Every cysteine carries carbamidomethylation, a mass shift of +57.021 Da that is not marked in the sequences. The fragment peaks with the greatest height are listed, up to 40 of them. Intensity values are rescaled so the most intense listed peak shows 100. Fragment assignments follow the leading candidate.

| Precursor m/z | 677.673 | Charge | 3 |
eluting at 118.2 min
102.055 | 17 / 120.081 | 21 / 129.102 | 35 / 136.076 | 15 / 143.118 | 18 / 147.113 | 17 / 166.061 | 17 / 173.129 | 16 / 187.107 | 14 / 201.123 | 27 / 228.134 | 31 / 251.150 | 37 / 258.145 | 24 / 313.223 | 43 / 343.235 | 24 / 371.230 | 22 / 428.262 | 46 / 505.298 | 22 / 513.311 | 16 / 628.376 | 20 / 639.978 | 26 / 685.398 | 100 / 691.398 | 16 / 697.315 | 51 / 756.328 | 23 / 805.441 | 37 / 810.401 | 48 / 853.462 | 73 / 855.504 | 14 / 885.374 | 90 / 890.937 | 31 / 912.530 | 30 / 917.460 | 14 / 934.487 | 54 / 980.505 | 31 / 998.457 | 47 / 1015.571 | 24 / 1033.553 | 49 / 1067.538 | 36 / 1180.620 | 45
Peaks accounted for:
885.374,b_7
934.487,y_8
1033.553,y_9
998.457,b_8
805.441,y_7
251.150,b_2
129.102,y_1-18
890.937,y_15^2
639.978,y_16^3
258.145,y_2-18
756.328,b_6
505.298,y_4
120.081,imm. F
147.113,y_1
102.055,imm. E
691.398,y_6
917.460,y_8-17
Top hit: LHDFQDEIVENSVTKEK
Probability: 0.99
PTMs: none; Formula: C88H139N23O32; Explained intensity: 42%; Protein match: E3 ubiquitin-protein ligase BRE1A (RNF20, Q5VTR2); Residues: 858-874; Observed mass: 2029.997 Da; Residues the ladder does not order: D3-D6, S12-V13, T14-E16

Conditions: Sample organism: Homo sapiens. Recorded for this sample: strain: HCC1143; material: cells; extract: HLA class I bound peptides (immunoprecipitation); method: Q Exactive. The fragmentation method was HCD.